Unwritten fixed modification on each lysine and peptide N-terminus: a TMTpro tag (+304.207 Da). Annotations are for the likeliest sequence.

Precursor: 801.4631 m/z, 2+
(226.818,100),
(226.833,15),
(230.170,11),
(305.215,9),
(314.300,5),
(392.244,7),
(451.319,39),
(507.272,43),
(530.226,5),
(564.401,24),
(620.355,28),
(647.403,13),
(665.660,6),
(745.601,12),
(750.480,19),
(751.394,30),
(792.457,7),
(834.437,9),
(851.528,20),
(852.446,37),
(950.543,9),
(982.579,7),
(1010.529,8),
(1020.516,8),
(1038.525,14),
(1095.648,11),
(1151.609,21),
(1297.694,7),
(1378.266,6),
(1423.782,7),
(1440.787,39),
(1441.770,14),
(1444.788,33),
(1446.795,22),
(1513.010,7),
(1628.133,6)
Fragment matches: 451.319 -> y1 +K; 564.401 -> y2 +L; 750.480 -> y3 +W; 851.528 -> y4 +T; 982.579 -> y5 +M; 1095.648 -> y6 +L; 392.244 -> b1 +S; 507.272 -> b2 +D; 620.355 -> b3 +L; 751.394 -> b4 +M; 852.446 -> b5 +T; 1038.525 -> b6 +W; 1151.609 -> b7 +L; 834.437 -> b5-18; 1020.516 -> b6-18; 1010.529 -> a6; 792.457 -> parent-18^2; 305.215 -> intact tag
Sequence: SDLMTWLK
Confidence: 99%
PTMs: only the fixed ones; Monoisotopic mass: 1600.9144 Da; Share of listed intensity explained: 52%; Bond coverage: 7 of 7; Protein match: Predicted exonuclease of the beta-lactamase family (Bd2036, Q6MLH4); Position in protein: 400-407; Taxon: Bdellovibrio bacteriovorus; Observed mass: 1600.912 Da; Stretches of unproven order: none

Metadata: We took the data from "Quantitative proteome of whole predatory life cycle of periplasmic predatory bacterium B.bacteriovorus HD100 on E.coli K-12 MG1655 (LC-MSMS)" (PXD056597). The sample was prepared from Bdellovibrio bacteriovorus HD100. The sample: strain: HD100 and K-12 MG1655; material: cell pellet; genotype: wild type; medium: Ca/HEPES buffer. Proteins were proteolysed with trypsin. For these measurements the instrument was Orbitrap Fusion Lumos.